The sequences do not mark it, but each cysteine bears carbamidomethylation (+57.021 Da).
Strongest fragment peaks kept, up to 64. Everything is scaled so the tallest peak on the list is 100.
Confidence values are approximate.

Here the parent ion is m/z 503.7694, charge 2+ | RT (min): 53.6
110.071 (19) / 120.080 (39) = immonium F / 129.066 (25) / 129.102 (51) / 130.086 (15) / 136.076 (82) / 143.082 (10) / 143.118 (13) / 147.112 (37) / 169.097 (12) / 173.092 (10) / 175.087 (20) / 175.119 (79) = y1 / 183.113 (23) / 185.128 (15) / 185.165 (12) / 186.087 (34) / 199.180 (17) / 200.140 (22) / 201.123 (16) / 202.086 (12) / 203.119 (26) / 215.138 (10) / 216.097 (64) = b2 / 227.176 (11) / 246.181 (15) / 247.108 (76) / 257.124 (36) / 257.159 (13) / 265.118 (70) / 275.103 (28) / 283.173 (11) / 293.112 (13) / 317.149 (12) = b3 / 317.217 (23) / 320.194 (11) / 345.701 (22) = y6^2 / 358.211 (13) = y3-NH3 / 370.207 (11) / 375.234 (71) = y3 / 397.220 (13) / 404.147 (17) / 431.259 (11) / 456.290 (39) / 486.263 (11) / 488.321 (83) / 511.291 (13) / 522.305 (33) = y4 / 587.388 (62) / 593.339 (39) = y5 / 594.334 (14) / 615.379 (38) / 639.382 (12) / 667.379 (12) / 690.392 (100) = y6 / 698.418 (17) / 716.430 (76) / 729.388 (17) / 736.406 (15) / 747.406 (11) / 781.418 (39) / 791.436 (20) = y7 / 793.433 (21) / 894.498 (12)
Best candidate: TNTPAFSLR [confident, 99%]
Modified residues: none; Molecular formula: C44H71N13O14; Theoretical neutral mass: 1005.5243 Da; Precursor mass error: -0.1 ppm; Intensity explained: 27%; Backbone bonds with an ion: 6 of 8; Protein: Indoleacetamide hydrolase (IAH) (Indole-3-acetamide hydrolase) (Rmet_3556, Q1LHE8); Precursor neutral mass: 1005.524 Da

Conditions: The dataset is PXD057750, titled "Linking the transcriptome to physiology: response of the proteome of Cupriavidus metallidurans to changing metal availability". This one is from Cupriavidus metallidurans CH34. Recorded for this sample: medium: Tris-buffered mineral salt medium with sodium gluconate. Proteolysis: trypsin. Measured on Orbitrap Exploris 480 (HCD).